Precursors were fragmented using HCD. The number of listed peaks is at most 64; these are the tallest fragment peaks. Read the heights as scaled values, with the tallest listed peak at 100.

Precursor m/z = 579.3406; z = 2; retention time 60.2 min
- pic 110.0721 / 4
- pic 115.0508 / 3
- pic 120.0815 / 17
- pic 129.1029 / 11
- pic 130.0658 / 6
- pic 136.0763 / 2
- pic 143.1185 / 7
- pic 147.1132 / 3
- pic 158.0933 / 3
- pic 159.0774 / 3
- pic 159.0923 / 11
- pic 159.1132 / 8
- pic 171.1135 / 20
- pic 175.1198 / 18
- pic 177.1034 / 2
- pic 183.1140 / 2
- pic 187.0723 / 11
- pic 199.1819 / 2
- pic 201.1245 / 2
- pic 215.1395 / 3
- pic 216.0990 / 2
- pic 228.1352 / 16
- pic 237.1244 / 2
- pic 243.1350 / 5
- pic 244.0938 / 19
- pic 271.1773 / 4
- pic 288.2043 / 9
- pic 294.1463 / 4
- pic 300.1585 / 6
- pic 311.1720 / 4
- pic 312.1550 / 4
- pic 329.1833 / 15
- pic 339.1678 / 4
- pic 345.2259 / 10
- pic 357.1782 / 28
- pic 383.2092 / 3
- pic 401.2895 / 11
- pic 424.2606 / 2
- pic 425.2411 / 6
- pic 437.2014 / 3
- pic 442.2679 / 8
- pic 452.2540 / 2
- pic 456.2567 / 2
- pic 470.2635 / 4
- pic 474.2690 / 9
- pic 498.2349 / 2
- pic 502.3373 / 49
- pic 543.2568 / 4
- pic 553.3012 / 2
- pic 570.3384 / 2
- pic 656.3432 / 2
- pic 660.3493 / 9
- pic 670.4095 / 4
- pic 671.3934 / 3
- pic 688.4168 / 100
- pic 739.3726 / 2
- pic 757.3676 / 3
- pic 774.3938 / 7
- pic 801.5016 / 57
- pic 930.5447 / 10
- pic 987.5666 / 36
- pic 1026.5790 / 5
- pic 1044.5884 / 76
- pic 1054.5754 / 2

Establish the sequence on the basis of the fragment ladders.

The uncharged mass of the precursor at m/z 579.3406 (2+) is 1156.667 Da.

The y ions, taken from the C-terminus, build up from water plus a proton (19.018):
y1 175.1198: +156.1020 = R
y2 288.2043: +113.0845 = L/I
y3 401.2895: +113.0852 = L/I
y4 502.3373: +101.0478 = T
y5 688.4168: +186.0795 = W
y6 801.5016: +113.0848 = L/I
y7 930.5447: +129.0431 = E
y8 987.5666: +57.0219 = G
y9 1044.5884: +57.0218 = G
Remainder from the last y ion to MH+: 113.09 = L/I

b-ion ladder, read starting at the N-terminus, from a single proton (1.007):
b2 171.1135: +170.1062 = a gap consistent with A + V, or G + L/I
b3 228.1352: +57.0217 = G
b4 357.1782: +129.0430 = E
b5 470.2635: +113.0853 = L/I
b6 656.3432: +186.0797 = W

Match: LGGELWTILR, calculated mass 1156.660 Da. The masses do not tell L from I, so that choice is not read from the ladders.

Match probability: 0.99
Interpreted peaks: int(GG) (115.05), a2 (143.12), y1-NH3 (158.09), int(GE-CO) (159.08), imm(W) (159.09), b2 (171.11), y1 (175.12), int(GE) (187.07), int(TI) (215.14), b3 (228.14), int(EL) (243.14), int(GGE) (244.09), y2-NH3 (271.18), y2 (288.20), int(GEL) (300.16), a4 (329.18), b4-H2O (339.17), b4 (357.18), y3 (401.29), a5 (442.27), b5-H2O (452.25), b5 (470.26), y4 (502.34), prec-H2O 2+ (570.34), b6 (656.34), y5-H2O (670.41), y5-NH3 (671.39), y5 (688.42), y6 (801.50), y7 (930.54), y8 (987.57), y9-H2O (1026.58), y9 (1044.59)